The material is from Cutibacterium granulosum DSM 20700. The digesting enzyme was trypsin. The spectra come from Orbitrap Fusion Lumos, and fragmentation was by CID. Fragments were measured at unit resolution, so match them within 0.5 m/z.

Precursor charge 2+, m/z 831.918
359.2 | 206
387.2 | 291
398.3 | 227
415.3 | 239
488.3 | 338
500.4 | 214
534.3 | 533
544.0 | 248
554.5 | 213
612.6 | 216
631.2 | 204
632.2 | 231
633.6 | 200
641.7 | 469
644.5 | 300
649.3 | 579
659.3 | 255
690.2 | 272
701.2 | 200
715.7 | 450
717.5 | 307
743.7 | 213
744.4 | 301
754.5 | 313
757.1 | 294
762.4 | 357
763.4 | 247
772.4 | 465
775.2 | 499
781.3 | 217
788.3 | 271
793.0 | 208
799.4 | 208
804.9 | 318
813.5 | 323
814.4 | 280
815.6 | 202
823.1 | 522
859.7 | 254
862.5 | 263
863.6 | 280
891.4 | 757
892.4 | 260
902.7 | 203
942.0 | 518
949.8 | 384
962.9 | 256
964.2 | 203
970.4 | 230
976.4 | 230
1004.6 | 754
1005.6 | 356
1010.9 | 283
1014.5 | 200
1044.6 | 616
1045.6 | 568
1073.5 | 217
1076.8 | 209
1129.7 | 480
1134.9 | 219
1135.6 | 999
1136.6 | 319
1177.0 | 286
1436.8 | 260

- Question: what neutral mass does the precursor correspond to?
  1661.821 Da, found by subtracting 1.00728 from the m/z and multiplying the difference by 2.

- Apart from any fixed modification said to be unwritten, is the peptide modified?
  None.

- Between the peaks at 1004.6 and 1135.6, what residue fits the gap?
  The gap comes to 131.0. The residue that fits is methionine (M), residue mass 131.0.

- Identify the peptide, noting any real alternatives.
  IIDSVMIELDGTDNK
Estimated probability: 99%

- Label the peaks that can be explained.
  1135.6 is y10, 891.4 is y8, 1004.6 is y9, 649.3 is y6, 534.3 is y5, 823.1 is prec-H2O^2, 1129.7 is b10, 772.4 is b7, 762.4 is y7, 1005.6 is y9 iso1, 1136.6 is y10 iso1, 754.5 is b7-H2O, 892.4 is y8 iso1, 1436.8 is y13, 659.3 is b6, 500.4 is a5, 359.2 is y3-NH3, 1014.5 is b9

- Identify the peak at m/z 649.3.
  m/z 649.3 represents y6, namely the last 6 residues (DGTDNK), charge 1+.

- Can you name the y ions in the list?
  y5, y6, y7, y8, y9, y10 and y13.